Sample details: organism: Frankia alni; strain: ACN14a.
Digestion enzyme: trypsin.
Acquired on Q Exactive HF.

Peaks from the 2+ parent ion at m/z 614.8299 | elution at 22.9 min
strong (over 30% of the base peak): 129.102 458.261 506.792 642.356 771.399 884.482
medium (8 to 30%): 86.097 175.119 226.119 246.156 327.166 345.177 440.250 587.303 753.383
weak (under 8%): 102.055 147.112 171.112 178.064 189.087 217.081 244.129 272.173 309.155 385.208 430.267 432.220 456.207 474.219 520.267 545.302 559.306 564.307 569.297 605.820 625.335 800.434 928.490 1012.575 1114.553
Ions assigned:
86.097	L/I immonium
102.055	E immonium
171.112	int LG
175.119	y1
189.087	a2
217.081	b2
244.129	int DK
246.156	y2
327.166	b3-H2O
345.177	b3
430.267	a4
432.220	y4
440.250	b4-H2O
458.261	b4
506.792	y9 2+
545.302	y5
559.306	a5
564.307	y10 2+
569.297	b5-H2O
587.303	b5
605.820	precursor-H2O 2+
625.335	y6-NH3
642.356	y6
753.383	y7-H2O
771.399	y7
884.482	y8
1012.575	y9
What it could be:
  TDKIEPLGEAR | leaning
  TDKLEPLGEAR | doubtful
Mass alone cannot separate the I and L versions.
Observed mass: 1227.645 Da